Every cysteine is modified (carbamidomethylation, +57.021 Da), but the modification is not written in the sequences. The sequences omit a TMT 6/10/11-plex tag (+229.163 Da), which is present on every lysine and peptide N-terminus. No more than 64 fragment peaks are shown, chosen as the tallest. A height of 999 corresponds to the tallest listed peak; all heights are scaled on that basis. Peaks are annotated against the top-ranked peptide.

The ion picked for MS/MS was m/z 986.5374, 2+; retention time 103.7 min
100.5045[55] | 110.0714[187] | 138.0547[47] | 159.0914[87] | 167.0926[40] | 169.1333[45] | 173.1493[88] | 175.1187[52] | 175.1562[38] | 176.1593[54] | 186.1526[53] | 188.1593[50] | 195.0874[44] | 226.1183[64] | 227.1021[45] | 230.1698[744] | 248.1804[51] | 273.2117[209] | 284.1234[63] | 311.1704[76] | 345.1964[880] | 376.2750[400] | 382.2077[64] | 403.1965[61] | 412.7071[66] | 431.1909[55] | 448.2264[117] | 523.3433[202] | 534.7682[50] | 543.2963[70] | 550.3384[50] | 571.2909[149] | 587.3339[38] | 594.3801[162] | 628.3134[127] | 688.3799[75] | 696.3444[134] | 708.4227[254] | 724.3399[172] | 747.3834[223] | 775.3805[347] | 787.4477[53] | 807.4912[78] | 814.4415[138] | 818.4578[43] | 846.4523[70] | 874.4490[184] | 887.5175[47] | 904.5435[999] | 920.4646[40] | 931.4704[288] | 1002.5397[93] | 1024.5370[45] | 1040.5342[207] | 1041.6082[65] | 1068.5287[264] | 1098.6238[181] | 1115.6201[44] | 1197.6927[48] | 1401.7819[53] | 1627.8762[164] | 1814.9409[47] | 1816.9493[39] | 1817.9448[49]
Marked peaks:
mz,ion
376.28,y1
523.34,y2
594.38,y3
708.42,y4
807.49,y5
904.54,y6
1041.61,y7
1098.62,y8
1197.69,y9
1401.78,y11
1627.88,y13
814.44,y13(2+)
345.20,b1
571.29,b3
628.31,b4
775.38,b5
874.45,b6
931.47,b7
1068.53,b8
534.77,b8(2+)
887.52,y6-17
543.30,a3
747.38,a5
846.45,a6
1040.53,a8
167.09,internal-GH-28
195.09,internal-GH
227.10,internal-PE
284.12,internal-PEG
311.17,internal-PVN
382.21,internal-PVNA
431.19,internal-PEGF
448.23,internal-HPVN
110.07,imm(H)
230.17,tag ion
Assignment: DPEGFVGHPVNAFK (confidence 0.99)
Modified residues: only the fixed ones
Formula: C86[13C]8H140N20[15N]2O24
Bonds covered: 12 of 13
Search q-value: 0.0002
Protein: Prolyl 4-hydroxylase subunit alpha-1 (P4ha1, Q60715)

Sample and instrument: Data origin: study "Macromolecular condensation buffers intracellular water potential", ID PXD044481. The biological material was derived from Mus musculus. Experimental condition: material: primary lung fibroblasts; tmt channels: control, hypoosmotic, hyperosmotic, low temperature, high temperature (duplicates) mixed in one run. Proteolysis was carried out with trypsin. These are HCD spectra acquired on Q Exactive.